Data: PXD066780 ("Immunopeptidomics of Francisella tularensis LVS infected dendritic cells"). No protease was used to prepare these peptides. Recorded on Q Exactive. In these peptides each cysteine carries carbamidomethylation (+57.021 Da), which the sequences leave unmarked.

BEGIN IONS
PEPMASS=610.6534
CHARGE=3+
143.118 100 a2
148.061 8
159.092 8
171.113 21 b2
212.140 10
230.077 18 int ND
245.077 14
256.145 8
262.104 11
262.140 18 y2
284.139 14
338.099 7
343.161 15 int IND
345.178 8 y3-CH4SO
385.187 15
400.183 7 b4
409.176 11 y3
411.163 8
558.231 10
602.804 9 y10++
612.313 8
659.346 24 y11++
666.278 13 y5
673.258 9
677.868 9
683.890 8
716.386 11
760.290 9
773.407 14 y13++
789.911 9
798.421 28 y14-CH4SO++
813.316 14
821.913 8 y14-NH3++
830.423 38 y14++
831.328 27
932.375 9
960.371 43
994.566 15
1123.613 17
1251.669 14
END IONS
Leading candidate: GINDIIRAPTIEQM[Oxidation]KD, near certain, 99%
Modified residues: oxidation on M14
Chemical formula: C77H132N22O27S
Precursor error: +1.7 ppm
Intensity explained: 51%
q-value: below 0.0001
Neutral mass: 1828.938 Da